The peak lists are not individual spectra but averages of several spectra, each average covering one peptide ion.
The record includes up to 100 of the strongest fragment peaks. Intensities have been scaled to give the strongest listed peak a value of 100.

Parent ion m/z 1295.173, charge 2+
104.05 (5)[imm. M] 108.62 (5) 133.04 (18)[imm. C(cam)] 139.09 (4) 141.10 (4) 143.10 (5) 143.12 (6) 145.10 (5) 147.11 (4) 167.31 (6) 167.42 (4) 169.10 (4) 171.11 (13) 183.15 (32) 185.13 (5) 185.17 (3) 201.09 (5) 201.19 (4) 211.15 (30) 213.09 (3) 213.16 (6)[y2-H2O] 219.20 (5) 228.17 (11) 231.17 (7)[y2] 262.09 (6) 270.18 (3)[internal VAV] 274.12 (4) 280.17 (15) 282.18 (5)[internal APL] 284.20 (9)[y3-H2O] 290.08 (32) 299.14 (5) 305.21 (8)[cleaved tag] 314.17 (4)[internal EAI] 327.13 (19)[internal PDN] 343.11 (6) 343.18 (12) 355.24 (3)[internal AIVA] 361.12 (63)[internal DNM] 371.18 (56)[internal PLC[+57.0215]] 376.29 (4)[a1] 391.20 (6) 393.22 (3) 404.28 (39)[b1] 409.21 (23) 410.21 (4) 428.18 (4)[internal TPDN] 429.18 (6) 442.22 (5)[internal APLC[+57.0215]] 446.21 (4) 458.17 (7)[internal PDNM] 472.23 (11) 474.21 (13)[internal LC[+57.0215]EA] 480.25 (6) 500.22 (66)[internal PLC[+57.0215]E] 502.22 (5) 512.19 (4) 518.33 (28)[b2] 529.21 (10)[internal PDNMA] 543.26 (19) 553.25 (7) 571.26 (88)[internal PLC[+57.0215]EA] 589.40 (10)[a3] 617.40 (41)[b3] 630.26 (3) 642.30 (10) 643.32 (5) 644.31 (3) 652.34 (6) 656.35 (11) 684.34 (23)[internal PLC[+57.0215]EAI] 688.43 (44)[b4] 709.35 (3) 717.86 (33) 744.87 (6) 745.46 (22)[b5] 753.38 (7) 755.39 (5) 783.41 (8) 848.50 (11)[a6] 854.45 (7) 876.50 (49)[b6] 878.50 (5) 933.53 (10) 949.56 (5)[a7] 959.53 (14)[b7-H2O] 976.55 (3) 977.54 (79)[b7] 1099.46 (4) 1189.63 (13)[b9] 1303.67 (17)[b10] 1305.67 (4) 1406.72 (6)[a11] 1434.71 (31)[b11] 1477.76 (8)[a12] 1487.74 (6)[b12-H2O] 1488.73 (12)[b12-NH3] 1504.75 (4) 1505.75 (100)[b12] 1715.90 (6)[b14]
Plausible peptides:
- [+304.2054]-VNVAGMTPDNMAPLC[+57.0215]EAIVAVL - 0.99
Modifications: an iTRAQ 8-plex tag on the N-terminus and carbamidomethylation on C15; Theoretical neutral mass: 2588.3319 Da; Explained intensity: 67%; Protein: Aspartate aminotransferase (aspC, P00509); Species: Escherichia coli; Residues the ladder does not order: P8-D9, P13-L14, C15-A20, V21-L22

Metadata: The sample originates from Escherichia coli. Fragmentation technique: HCD.